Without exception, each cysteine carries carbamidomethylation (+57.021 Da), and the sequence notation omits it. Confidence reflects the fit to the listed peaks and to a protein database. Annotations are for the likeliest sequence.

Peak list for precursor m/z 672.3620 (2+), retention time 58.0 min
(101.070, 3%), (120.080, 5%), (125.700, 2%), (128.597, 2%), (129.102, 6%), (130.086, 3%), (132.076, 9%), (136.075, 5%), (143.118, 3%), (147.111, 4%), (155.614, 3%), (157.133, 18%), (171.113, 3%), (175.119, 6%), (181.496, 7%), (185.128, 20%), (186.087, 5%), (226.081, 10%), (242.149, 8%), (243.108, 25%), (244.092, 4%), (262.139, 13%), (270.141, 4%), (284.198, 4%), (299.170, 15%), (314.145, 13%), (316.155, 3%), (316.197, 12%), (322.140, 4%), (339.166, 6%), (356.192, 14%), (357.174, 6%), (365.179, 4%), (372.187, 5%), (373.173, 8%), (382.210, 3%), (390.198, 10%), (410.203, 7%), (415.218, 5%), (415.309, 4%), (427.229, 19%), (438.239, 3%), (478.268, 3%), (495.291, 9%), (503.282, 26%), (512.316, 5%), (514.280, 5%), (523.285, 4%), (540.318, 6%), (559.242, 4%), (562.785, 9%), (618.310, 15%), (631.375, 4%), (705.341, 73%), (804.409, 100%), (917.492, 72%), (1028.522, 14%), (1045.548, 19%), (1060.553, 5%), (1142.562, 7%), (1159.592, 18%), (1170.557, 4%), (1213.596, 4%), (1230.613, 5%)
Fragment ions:
mz,ion
147.111,y1 +K
262.139,y2 +D
390.198,y3 +Q
503.282,y4 +L
618.310,y5 +D
705.341,y6 +S
804.409,y7 +V
917.492,y8 +L
1045.548,y9 +Q
523.285,y9(2+)
1159.592,y10 +N
185.128,b2 +LA
299.170,b3 +N
427.229,b4 +Q
540.318,b5 +L
129.102,y1-18
130.086,y1-17
372.187,y3-18
373.173,y3-17
1028.522,y9-17
1142.562,y10-17
1213.596,y11-17
410.203,b4-17
157.133,a2
512.316,a5
186.087,internal AN
242.149,internal QL
243.108,internal NQ
244.092,internal QD
314.145,internal ANQ
356.192,internal NQL
357.174,internal DLQ
415.218,internal LVSD
101.070,immonium Q
Sequence: LANQLVSDLQDK
Confidence in the match: almost certain
Runners-up: none in contention
Mods: none; Calculated monoisotopic mass: 1342.7092 Da; Precursor mass error: +0.2 ppm; Intensity explained: 79%; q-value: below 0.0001; Protein: Pre-mRNA processing splicing factor PRP8 (PRP8, A0A125YYU2); Protein's organism: Toxoplasma gondii; Observed mass: 1342.709 Da; Residues whose order the peaks leave open: L1-A2

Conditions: The sample under study is from Toxoplasma gondii ME49. Conditions of this sample: strain: ME49; extract: in-gel tryptic digest. The protein sample was treated with trypsin for digestion. MS used: Orbitrap Eclipse.